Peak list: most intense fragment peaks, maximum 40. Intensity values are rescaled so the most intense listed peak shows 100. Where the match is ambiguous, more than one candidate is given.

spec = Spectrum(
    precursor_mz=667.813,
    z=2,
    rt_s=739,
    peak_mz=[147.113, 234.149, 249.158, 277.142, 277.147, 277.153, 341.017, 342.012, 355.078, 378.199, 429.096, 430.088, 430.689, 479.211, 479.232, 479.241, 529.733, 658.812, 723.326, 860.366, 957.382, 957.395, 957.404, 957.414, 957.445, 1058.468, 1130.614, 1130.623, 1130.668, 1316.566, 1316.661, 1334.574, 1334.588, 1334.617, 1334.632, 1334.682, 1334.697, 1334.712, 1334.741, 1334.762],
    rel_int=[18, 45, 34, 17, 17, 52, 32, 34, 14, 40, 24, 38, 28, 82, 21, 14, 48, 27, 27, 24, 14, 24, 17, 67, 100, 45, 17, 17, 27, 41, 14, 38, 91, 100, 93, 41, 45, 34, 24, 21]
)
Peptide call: YLTPHASSDESK
Assignment confidence: 0.99
Modified residues: none; Formula: C57H87N15O22; Intensity explained: 42%; Bond coverage: 6 of 11; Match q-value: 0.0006; Neutral mass: 1333.611 Da; Order not shown by the fragments: Y1-L2, A6-E10
Peak annotations:
- y1 +K, 147.11
- y2 +S, 234.15
- y7, 723.33
- y8 +H, 860.37
- y8^2, 430.69
- y9 +P, 957.41
- y9^2, 479.21
- y10 +T, 1058.47
- y10^2, 529.73
- b2 +YL, 277.15
- b3 +T, 378.20
- a2, 249.16
- p-H2O^2, 658.81
- p, 1334.62

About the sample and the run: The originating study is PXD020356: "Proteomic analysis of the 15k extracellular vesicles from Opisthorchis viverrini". Source organism: Opisthorchis viverrini. The study characterises the proteome of the larger extracellular vesicles (microvesicles pelleting at 15,000 g) released by the liver fluke Opisthorchis viverrini. Vesicles were split into surface-exposed peptides, luminal cargo and membrane-associated proteins, and each fraction was analysed by LC-MS/MS. Sample conditions: material: extracellular vesicles pelleting at 15,000 g (microvesicles); extract: EV cargo (luminal) proteins. The enzyme used for digestion was trypsin. MS instrument: TripleTOF 6600.